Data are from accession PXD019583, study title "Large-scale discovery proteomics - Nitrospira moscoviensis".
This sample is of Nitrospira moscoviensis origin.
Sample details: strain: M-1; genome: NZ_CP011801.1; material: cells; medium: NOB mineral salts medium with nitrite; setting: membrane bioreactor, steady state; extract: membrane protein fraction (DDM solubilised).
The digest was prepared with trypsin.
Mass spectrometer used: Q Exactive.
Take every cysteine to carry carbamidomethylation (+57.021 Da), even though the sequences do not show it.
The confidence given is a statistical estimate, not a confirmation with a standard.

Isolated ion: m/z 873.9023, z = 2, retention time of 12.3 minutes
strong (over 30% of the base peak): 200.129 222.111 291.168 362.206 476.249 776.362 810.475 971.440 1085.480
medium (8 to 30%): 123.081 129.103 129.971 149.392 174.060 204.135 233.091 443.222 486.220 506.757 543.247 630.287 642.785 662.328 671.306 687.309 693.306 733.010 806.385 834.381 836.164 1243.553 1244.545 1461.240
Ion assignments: y2 = 204.135; y3 = 291.168; y4 = 362.206; y5 = 476.249; y6 = 662.328; b6 = 630.287; b7 = 687.309; b8 = 834.381; b9 = 971.440; b9 2+ = 486.220; b10 = 1085.480; b10 2+ = 543.247; b12 2+ = 693.306; y1-H2O = 129.103; a8 = 806.385
Possible identities:
1. GATERDGFHNWNASGK [confident, 99%]
Elemental formula: C74H107N25O25 | Calculated monoisotopic mass: 1745.7870 Da | Precursor mass error: +1.7 ppm | Cleavages seen: 9 of 15 | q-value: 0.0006 | Source protein: Putative Vitamin B12 transporter BtuB (NITMOv2_1830, A0A0K2GBC1) | Protein positions: 222-237 | Organism: Nitrospira moscoviensis | Neutral mass: 1745.790 Da